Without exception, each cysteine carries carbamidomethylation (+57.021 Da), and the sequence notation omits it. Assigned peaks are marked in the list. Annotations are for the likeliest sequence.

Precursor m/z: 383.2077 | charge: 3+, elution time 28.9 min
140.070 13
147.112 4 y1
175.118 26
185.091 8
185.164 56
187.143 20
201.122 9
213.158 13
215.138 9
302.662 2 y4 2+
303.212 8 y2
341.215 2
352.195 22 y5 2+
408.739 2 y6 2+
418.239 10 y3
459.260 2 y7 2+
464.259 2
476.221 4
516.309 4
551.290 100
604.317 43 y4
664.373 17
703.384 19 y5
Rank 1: ETTLVWDRK 0.99
Modifications: none | Precursor error: -1.8 ppm | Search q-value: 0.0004 | Order not shown by the fragments: E1-T2

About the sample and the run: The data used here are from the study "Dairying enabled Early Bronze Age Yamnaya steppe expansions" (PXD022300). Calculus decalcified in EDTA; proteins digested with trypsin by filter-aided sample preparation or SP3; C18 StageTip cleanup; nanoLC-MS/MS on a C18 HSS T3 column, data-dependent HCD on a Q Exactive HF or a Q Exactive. The digest was prepared with trypsin. The spectra were recorded on Q Exactive HF.